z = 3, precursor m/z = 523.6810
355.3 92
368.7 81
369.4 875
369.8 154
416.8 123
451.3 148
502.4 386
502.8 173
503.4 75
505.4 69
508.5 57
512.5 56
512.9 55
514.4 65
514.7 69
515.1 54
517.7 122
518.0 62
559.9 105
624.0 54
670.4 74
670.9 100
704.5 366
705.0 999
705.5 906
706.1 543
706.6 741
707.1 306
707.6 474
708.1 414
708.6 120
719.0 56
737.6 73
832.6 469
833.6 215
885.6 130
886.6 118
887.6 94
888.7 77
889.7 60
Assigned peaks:
y1: 451.3
y6: 832.6
y6++: 416.8
b1: 737.6
b1++: 369.4
b6++: 559.9
precursor-H2O+++: 517.7
y6 M+1: 833.6
Match: [TMTpro]-K[TMTpro]PGGGLK[TMTpro]
Confidence: 90%
Bond coverage: 2 of 6 | Protein match: Inter-alpha-trypsin inhibitor heavy chain H4 (ITIH4, Q3T052) | Taxon: Bos taurus | Stretches of unproven order: P2-L6

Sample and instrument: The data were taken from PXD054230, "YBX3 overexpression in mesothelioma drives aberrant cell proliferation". The sample is from Homo sapiens. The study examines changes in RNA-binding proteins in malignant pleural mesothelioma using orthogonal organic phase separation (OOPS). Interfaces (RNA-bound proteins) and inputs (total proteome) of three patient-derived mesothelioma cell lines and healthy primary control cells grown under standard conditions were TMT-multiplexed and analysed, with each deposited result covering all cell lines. Recorded for this sample: material: cultured cells; extract: OOPS interface (RNA-bound proteins); mixed conditions: mesothelioma patient-derived cell lines 7T, 8T, 13T and healthy primary control cells. The peptides come from proteins digested with trypsin. Data were collected with CID fragmentation on Orbitrap Fusion Lumos. Low-resolution MS/MS; allow 0.5 m/z on fragment masses.